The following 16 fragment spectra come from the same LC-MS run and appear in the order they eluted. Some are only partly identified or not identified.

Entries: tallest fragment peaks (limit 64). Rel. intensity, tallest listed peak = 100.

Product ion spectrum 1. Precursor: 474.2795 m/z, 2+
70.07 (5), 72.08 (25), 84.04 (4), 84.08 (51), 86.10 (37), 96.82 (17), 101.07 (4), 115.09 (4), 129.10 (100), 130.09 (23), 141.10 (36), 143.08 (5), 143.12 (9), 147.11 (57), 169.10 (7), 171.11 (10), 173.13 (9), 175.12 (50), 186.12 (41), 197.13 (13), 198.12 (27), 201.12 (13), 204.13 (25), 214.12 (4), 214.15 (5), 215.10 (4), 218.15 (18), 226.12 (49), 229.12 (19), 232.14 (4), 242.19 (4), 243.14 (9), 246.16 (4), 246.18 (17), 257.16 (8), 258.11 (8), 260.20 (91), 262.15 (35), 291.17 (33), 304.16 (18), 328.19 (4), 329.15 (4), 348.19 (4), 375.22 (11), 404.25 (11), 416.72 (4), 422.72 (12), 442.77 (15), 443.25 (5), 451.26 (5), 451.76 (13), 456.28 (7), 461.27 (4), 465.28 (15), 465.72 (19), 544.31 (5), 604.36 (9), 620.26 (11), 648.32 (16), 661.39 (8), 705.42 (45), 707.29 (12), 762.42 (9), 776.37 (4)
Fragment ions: 72.08 = immonium V, 84.08 = immonium K-17, 86.10 = immonium L/I, 129.10 = y1-18, 130.09 = y1-17, 147.11 = y1, 186.12 = y2-18, 204.13 = y2, 214.12 = b4-18^2, 226.12 = b2-17, 243.14 = b2, 291.17 = y3, 404.25 = y4, 465.28 = p-18^2, 544.31 = b5, 604.36 = y6, 705.42 = y7
Interpretation: [Carbamidomethyl]-GKTTVISGK
Assignment confidence: 40%
Close rivals: GK[Carbamidomethyl]TTVISGK (35%)

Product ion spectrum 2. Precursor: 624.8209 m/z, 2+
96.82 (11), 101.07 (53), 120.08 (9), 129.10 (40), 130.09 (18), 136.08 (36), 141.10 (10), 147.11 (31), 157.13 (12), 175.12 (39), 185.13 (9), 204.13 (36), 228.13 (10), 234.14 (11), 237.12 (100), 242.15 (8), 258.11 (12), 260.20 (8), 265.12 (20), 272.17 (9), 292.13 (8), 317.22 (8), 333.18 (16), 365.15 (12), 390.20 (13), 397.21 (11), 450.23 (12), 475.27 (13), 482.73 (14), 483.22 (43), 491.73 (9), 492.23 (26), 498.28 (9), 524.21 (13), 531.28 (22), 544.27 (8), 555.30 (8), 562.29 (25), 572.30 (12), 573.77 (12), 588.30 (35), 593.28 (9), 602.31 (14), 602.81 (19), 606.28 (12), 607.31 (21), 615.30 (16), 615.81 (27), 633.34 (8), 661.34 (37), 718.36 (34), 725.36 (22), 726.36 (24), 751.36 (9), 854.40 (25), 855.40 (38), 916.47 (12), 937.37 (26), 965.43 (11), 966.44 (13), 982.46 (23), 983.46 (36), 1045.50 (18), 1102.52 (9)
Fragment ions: 101.07 = immonium Q, 129.10 = y1-18, 130.09 = y1-17, 136.08 = immonium Y, 147.11 = y1, 333.18 = y2, 390.20 = y3, 498.28 = b5, 588.30 = y5, 615.81 = p-18^2, 633.34 = a6, 661.34 = b6, 751.36 = y6, 916.47 = b9, 1102.52 = b10
Interpretation: GRGQVYPTGE[Carbamidomethyl]K
Assignment confidence: 75%

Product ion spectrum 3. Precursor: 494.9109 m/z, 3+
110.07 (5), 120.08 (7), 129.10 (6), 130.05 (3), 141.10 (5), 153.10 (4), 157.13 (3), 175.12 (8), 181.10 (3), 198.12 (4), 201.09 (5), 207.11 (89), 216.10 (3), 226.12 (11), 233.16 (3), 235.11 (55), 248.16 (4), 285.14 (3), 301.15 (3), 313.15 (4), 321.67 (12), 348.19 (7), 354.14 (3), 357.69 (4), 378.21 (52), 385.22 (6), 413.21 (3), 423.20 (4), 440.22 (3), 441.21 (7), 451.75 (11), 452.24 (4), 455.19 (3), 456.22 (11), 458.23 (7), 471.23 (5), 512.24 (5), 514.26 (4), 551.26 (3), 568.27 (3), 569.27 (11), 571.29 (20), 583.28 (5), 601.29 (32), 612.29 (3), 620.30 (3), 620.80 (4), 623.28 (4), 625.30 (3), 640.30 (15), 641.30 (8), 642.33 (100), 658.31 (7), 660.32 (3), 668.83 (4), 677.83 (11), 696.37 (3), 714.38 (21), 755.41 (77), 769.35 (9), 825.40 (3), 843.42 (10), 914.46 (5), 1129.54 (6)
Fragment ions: 110.07 = immonium H, 129.10 = y1-18, 198.12 = a2, 226.12 = b2, 248.16 = y2, 301.15 = y5^2, 313.15 = int. PQS, 354.14 = int. SEH, 357.69 = y6^2, 385.22 = y3, 413.21 = y7-18^2, 423.20 = b4-18, 441.21 = b4, 455.19 = int. SEHT, 512.24 = int. PQSQA, 514.26 = y4, 551.26 = b5-18, 569.27 = b5, 583.28 = y5-18, 601.29 = y5, 620.30 = y11-18^2, 620.80 = y11-17^2, 623.28 = b6-17, 640.30 = b6, 668.83 = y12-18^2, 677.83 = y12^2, 696.37 = y6-18, 714.38 = y6, 769.35 = b7, 825.40 = y7-18, 843.42 = y7, 914.46 = y8, 1129.54 = y10
Interpretation: [Carbamidomethyl]-APQSQAEISEHTK
Assignment confidence: 90%
PTMs: carbamidomethylation on the N-terminus
Backbone bonds with an ion: 11 of 12

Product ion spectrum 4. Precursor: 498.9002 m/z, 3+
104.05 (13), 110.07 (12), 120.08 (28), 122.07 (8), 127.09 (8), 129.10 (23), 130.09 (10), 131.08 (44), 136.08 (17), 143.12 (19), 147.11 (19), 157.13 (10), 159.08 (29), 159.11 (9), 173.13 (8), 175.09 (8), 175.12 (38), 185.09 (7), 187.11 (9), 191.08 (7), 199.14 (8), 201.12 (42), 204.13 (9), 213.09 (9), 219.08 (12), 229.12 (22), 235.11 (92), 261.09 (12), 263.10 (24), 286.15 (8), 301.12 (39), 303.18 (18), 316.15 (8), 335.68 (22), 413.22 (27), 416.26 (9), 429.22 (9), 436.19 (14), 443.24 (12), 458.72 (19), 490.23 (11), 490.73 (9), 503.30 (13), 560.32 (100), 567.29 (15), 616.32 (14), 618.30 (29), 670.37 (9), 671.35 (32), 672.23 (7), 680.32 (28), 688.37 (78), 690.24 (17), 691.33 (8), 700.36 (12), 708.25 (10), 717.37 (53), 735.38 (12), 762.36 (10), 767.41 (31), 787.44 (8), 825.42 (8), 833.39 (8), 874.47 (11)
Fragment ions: 104.05 = immonium M, 131.08 = a2, 159.08 = b2, 175.12 = y1, 286.15 = y2-17, 303.18 = y2, 335.68 = y6-18^2, 416.26 = y3, 503.30 = y4, 560.32 = y5, 670.37 = y6-18, 671.35 = y6-17, 688.37 = y6, 690.24 = b7-18, 708.25 = b7, 787.44 = y7, 874.47 = y8
Interpretation: SASDMESVQGSIQR
Assignment confidence: 99%
PTMs: none
Backbone bonds with an ion: 9 of 13

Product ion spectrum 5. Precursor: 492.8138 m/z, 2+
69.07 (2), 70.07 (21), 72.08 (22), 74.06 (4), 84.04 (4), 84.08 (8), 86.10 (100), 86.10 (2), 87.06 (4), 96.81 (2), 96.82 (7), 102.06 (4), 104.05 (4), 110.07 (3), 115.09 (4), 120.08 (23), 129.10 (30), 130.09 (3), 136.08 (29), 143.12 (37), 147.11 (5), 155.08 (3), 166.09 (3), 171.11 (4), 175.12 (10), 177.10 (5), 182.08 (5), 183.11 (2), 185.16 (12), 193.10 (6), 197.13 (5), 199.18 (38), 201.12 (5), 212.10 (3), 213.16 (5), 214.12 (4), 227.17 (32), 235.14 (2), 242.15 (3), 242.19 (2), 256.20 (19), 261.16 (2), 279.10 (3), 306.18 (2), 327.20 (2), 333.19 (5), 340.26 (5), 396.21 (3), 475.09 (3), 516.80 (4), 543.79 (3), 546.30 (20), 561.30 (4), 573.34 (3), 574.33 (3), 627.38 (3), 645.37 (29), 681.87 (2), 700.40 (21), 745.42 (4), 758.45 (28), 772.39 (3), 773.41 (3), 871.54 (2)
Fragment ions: 72.08 = immonium V, 86.10 = immonium L/I, 87.06 = immonium N, 143.12 = int. VA-28, 171.11 = int. VA, 175.12 = y1, 185.16 = int. IV-28, 199.18 = a2, 213.16 = int. IV, 214.12 = int. VN, 227.17 = b2, 327.20 = int. IVN, 333.19 = y3, 340.26 = b3, 546.30 = y5, 645.37 = y6, 758.45 = y7, 871.54 = y8
Interpretation: LLIVNVASR
Assignment confidence: 99%
PTMs: none
Backbone bonds with an ion: 6 of 8

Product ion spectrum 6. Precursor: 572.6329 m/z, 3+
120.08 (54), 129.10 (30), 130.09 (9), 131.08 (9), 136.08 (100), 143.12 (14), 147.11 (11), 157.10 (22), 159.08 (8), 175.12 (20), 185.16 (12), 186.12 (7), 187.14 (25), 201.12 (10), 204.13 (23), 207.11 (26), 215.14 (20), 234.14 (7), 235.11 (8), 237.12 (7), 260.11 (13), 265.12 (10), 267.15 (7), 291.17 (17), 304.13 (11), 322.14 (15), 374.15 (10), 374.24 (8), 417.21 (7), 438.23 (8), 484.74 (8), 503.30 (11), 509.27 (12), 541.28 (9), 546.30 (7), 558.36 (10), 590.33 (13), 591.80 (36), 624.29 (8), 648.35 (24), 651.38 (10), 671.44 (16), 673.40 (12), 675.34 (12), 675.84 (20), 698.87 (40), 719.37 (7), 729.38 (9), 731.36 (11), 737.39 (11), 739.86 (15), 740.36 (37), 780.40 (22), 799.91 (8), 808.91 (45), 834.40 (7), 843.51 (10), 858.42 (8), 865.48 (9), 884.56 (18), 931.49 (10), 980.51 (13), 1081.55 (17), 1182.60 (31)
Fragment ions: none
Interpretation: unknown

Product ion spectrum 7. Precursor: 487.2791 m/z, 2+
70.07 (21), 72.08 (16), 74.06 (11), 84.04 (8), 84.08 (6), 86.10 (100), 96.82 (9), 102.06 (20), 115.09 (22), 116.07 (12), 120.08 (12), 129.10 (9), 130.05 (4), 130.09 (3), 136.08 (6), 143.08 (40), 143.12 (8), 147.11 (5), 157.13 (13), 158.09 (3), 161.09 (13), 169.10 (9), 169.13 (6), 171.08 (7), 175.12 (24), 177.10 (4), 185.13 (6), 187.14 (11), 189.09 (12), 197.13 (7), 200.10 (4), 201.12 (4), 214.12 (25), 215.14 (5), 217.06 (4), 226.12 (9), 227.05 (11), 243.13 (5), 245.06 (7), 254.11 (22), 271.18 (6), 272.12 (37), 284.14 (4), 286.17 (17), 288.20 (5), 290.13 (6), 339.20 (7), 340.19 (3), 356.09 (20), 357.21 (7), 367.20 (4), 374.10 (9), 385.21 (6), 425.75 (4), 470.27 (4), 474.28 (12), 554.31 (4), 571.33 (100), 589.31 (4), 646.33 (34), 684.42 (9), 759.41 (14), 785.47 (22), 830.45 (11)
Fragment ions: 70.07 = immonium P, 74.06 = a1, 86.10 = immonium L/I, 158.09 = y1-17, 161.09 = a2, 171.08 = b2-18, 175.12 = y1, 187.14 = int. TI-28, 189.09 = b2, 197.13 = int. TI-18, 215.14 = int. TI, 272.12 = b3-18, 286.17 = y4^2, 290.13 = b3, 385.21 = b4-18, 474.28 = y3, 571.33 = y4, 684.42 = y5, 785.47 = y6
Interpretation: TSTIPIWR
Assignment confidence: 95%
PTMs: none
Backbone bonds with an ion: 5 of 7

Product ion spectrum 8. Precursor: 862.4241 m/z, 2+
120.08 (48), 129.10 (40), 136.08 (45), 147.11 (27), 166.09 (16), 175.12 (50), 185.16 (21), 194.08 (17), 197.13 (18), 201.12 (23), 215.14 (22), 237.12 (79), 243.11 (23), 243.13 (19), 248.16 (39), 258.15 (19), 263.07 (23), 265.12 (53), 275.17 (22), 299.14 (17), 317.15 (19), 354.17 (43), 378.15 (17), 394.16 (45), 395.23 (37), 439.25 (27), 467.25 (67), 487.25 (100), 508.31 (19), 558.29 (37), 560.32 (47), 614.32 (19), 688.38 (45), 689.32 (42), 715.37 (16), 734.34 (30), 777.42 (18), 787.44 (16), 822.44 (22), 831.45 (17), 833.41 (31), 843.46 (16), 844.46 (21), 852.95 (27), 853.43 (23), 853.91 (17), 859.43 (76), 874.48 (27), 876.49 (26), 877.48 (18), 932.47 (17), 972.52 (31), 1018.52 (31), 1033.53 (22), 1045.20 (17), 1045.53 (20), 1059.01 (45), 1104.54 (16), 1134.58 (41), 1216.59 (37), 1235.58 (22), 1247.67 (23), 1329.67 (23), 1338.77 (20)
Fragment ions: 129.10 = y1-18, 136.08 = immonium Y, 147.11 = y1, 237.12 = a2, 258.15 = y2-17, 265.12 = b2, 275.17 = y2, 394.16 = b3, 487.25 = y4, 558.29 = y5, 689.32 = y6, 859.43 = y8, 972.52 = y9, 1216.59 = y11, 1329.67 = y12
Interpretation: TYELDEIGIMAPDQK picked at isotope +1
Assignment confidence: 90%
PTMs: none
Backbone bonds with an ion: 10 of 14

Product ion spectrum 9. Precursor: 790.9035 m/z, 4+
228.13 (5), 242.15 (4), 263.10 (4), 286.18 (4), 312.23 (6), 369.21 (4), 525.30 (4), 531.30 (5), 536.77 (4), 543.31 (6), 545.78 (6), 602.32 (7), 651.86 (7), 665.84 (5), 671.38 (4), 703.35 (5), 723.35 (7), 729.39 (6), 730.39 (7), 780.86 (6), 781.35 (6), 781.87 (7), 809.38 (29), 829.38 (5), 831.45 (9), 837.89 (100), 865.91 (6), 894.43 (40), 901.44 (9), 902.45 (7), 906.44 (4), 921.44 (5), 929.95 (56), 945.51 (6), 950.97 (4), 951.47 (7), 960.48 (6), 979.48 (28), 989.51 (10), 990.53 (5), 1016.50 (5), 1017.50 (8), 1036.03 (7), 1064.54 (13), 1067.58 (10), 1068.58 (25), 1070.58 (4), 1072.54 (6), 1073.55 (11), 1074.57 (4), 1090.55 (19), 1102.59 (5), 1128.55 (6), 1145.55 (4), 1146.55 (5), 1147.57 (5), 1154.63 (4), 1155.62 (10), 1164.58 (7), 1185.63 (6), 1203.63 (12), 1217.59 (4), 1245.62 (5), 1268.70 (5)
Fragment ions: 228.13 = int. VQ, 242.15 = int. QL, 286.18 = b3, 369.21 = b4-18, 525.30 = b6-18, 531.30 = y4, 543.31 = b6, 665.84 = y10^2, 671.38 = b7, 703.35 = y5, 723.35 = y11^2, 780.86 = y12^2, 809.38 = y13^2, 829.38 = y14-17^2, 831.45 = y6, 837.89 = y14^2, 894.43 = y15^2, 906.44 = y24^3, 921.44 = y16-17^2, 929.95 = y16^2, 960.48 = y7, 979.48 = y17^2, 1016.50 = b10-17, 1036.03 = y18^2, 1064.54 = y19^2, 1072.54 = b11-18, 1090.55 = b11, 1128.55 = y20^2, 1185.63 = b12-18, 1203.63 = b12, 1245.62 = y22^2
Interpretation: ALTTGVQYAQGLVALGGDDEQLEKD[Carbamidomethyl]NNKR
Assignment confidence: 55%
Close rivals: ALTTGVQYAQGLVALGGDDEQLEKDNNK[Carbamidomethyl]R (10%); ALTTGVQYAQGLVALGGDDEQLEK[Carbamidomethyl]DNNKR (10%)

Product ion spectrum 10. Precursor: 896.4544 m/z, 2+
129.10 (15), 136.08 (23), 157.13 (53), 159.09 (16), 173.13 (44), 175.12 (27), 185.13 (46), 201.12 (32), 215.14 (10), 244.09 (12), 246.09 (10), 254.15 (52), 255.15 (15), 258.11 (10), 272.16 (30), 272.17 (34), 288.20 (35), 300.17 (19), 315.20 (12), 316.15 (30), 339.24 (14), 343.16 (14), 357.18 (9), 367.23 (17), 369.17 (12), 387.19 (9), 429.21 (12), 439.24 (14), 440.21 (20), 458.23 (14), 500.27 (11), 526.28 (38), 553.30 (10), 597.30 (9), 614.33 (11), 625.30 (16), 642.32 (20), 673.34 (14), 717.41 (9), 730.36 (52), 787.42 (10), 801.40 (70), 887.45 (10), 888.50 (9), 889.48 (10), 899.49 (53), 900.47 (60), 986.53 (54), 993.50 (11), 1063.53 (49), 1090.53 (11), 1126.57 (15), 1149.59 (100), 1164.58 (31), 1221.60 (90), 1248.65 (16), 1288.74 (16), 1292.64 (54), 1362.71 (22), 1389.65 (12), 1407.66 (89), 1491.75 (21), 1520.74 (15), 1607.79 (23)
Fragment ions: 136.08 = immonium Y, 159.09 = immonium W, 175.12 = y1, 272.17 = a2, 288.20 = y2, 300.17 = b2, 343.16 = int. ENV, 357.18 = int. LEN, 429.21 = b3, 614.33 = a5, 625.30 = b5-17, 642.32 = b5, 673.34 = y12-17^2, 887.45 = p-17^2, 899.49 = y8, 986.53 = y9, 1149.59 = y10, 1248.65 = y11, 1362.71 = y12, 1491.75 = y13
Interpretation: WLENVYSPNLATDLR picked at isotope +1
Assignment confidence: 99%
PTMs: none
Backbone bonds with an ion: 8 of 14

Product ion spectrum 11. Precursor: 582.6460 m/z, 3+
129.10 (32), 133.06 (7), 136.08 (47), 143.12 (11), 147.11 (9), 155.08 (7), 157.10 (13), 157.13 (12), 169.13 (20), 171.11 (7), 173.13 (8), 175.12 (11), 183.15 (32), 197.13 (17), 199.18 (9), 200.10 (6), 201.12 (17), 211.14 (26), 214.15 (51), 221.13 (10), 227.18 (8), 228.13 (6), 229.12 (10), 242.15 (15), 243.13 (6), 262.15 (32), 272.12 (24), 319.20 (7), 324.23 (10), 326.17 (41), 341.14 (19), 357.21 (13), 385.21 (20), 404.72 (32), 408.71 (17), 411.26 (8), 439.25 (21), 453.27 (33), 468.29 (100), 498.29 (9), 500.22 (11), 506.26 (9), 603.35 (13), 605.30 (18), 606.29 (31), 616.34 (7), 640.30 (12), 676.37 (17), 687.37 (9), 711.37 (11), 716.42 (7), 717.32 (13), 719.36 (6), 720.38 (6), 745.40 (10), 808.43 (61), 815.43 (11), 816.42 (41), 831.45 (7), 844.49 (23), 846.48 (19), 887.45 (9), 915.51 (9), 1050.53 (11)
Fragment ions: 129.10 = y1-18, 147.11 = y1, 201.12 = y4-17^2, 319.20 = y3, 500.22 = b4-18, 603.35 = y6, 716.42 = y7, 717.32 = b6, 808.43 = y16^2, 844.49 = y9, 915.51 = y10
Interpretation: EQLM[Oxidation]AQIAGAINAVATK picked at isotope +1
Assignment confidence: 75%

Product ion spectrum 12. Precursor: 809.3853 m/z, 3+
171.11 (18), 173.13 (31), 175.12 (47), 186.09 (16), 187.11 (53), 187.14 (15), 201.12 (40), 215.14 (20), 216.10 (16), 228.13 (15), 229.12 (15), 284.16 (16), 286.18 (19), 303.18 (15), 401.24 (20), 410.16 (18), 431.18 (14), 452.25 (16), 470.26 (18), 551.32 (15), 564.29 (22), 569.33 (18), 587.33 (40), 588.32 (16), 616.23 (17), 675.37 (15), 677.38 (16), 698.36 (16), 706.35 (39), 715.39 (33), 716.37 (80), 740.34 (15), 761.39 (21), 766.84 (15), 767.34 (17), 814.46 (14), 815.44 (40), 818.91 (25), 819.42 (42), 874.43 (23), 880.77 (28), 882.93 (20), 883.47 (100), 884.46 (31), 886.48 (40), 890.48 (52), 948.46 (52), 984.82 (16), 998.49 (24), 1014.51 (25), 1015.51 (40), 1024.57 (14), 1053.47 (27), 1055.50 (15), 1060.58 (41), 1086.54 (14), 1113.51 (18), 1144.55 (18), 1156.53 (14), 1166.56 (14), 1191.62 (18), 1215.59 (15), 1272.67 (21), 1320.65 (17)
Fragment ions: 173.13 = a2, 175.12 = y1, 201.12 = b2, 431.18 = b4, 675.37 = y11^2, 761.39 = y13^2, 818.91 = y14^2, 874.43 = y15-17^2, 882.93 = y15^2, 948.46 = y16^2, 1055.50 = y18^2, 1156.53 = y20^2
Interpretation: LSDDVMQDGDSVLVFNFRPDR picked at isotope +1
Assignment confidence: 99%
PTMs: none
Backbone bonds with an ion: 10 of 20

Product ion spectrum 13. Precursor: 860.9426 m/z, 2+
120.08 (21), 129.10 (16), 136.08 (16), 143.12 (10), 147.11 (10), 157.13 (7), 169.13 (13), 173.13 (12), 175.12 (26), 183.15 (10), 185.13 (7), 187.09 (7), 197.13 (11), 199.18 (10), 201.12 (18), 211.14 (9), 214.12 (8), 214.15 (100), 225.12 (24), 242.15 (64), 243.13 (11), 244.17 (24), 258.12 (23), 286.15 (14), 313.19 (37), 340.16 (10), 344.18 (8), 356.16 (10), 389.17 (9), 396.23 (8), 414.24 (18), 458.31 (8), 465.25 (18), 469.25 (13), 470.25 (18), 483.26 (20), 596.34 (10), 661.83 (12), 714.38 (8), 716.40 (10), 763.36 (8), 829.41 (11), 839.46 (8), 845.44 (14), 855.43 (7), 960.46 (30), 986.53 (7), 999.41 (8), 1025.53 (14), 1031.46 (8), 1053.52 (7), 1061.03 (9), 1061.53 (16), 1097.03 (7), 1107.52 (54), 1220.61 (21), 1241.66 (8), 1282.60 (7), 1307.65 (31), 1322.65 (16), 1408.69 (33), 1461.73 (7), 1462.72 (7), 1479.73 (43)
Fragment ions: 120.08 = immonium F, 157.13 = int. LA-28, 173.13 = int. SL-28, 175.12 = y1, 185.13 = int. LA, 201.12 = int. SL, 214.15 = a2, 242.15 = b2, 313.19 = b3, 396.23 = b4-18, 414.24 = b4, 458.31 = y4, 483.26 = b5-18, 596.34 = b6-18, 716.40 = y6, 845.44 = y7, 960.46 = y8, 1220.61 = y10, 1307.65 = y11, 1408.69 = y12, 1461.73 = y13-18, 1462.72 = y13-17, 1479.73 = y13
Interpretation: [Carbamidomethyl]-ALATSLFDEEEALVR
Assignment confidence: 65%

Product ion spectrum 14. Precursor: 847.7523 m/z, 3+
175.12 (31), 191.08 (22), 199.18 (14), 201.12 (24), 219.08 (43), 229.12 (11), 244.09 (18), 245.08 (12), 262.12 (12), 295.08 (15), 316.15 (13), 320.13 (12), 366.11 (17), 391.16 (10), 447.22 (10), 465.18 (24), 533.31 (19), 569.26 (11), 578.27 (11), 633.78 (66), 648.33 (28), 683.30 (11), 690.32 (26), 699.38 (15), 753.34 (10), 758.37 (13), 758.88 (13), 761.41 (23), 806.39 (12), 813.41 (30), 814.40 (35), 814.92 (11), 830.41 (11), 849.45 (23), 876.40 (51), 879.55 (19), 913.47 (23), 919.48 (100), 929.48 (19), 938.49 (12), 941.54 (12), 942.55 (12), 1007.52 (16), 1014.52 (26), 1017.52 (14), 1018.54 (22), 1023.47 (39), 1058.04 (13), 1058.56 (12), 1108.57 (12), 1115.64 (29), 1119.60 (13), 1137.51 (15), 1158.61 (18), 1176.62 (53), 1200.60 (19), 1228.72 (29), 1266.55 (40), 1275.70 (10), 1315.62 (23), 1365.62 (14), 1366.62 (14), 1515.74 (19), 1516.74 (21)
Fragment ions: 175.12 = y1, 201.12 = int. TV, 229.12 = int. EV, 244.09 = int. NE, 262.12 = int. FN, 316.15 = int. SID, 391.16 = int. FNE, 533.31 = y5, 569.26 = b8^2, 633.78 = b9^2, 648.33 = y6, 690.32 = b5, 753.34 = b12-18^2, 761.41 = y7, 876.40 = b6, 919.48 = y9, 1018.54 = y10, 1023.47 = b7, 1119.60 = y11, 1137.51 = b8, 1158.61 = y12-18, 1176.62 = y12, 1266.55 = b9, 1275.70 = y13, 1365.62 = b10, 1366.62 = b10 iso1
Interpretation: [Carbamidomethyl]-RPESYWFNEVGTVASIDTSGIR
Assignment confidence: 50%
Close rivals: RPE[Carbamidomethyl]SYWFNEVGTVASIDTSGIR (10%)

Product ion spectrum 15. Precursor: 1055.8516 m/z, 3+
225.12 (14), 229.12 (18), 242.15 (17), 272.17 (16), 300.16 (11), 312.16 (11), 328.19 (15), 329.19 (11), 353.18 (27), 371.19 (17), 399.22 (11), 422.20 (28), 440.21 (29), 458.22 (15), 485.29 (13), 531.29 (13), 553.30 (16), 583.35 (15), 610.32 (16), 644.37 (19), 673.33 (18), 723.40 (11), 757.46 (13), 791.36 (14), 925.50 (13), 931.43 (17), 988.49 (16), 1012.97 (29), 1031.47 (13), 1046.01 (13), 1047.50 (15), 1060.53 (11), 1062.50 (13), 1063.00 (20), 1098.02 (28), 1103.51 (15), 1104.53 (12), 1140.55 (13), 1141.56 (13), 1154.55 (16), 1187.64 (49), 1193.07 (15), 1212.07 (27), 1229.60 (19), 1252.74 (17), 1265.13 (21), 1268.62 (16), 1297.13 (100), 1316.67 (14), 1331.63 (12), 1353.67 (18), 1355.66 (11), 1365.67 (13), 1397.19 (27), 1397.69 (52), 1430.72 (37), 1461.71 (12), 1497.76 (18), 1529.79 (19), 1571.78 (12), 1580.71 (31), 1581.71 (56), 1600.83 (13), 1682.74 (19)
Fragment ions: 225.12 = b2-18, 272.17 = y2, 300.16 = int. DIA, 328.19 = int. VDL, 353.18 = b3-18, 371.19 = b3, 399.22 = int. LGLD, 440.21 = b4-18, 458.22 = b4, 485.29 = y4, 553.30 = b5-18, 610.32 = b6-18, 723.40 = b7-18, 931.43 = y16^2, 988.49 = y8, 1012.97 = y17^2, 1062.50 = y18^2, 1063.00 = y18^2 iso1, 1098.02 = y19^2, 1103.51 = y9, 1154.55 = y20^2, 1212.07 = y21^2, 1265.13 = y23-64^2, 1268.62 = y22^2, 1297.13 = y23^2, 1331.63 = y11, 1353.67 = y24^2, 1397.19 = y25^2, 1397.69 = y25^2 iso1
Interpretation: ELQSLGLDIAVYTDEGKEVDLM[Oxidation]QDVNPR picked at isotope +2
Assignment confidence: 99%
PTMs: oxidation on M22
Backbone bonds with an ion: 15 of 27

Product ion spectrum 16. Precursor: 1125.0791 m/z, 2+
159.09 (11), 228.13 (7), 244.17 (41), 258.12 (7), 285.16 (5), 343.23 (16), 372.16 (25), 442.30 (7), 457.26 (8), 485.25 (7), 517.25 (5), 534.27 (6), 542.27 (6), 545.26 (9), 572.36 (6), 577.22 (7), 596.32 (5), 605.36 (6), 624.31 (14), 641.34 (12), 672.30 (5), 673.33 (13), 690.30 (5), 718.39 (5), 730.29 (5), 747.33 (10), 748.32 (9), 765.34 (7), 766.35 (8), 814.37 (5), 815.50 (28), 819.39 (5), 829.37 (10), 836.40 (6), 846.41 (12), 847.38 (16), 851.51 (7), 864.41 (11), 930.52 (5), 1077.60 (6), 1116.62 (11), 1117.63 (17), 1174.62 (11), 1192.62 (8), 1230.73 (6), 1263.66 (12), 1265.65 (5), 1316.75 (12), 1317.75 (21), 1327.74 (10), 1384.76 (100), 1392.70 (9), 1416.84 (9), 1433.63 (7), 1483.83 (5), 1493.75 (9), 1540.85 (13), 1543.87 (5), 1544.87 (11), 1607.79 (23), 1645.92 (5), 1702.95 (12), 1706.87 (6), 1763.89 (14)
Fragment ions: 159.09 = immonium W, 244.17 = y2, 258.12 = b2, 285.16 = int. NLG, 343.23 = y3, 372.16 = b3, 442.30 = y4, 457.26 = a4, 485.25 = b4, 542.27 = b5, 605.36 = y5, 624.31 = b6-17, 641.34 = b6, 815.50 = y7, 930.52 = y8, 1077.60 = y9, 1174.62 = y10-18, 1192.62 = y10, 1263.66 = y11, 1392.70 = y12, 1433.63 = b13, 1493.75 = y13, 1607.79 = y14, 1706.87 = y15, 1763.89 = y16
Interpretation: WANLGVNTEADFDPLYVVPK picked at isotope +1
Assignment confidence: 90%
PTMs: none
Backbone bonds with an ion: 16 of 19

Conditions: Sample conditions: organism: Synechococcus; treatment: cyanophage infection. The proteins had been digested by trypsin. The mass spectrometer used was Q Exactive, with HCD as the fragmentation method.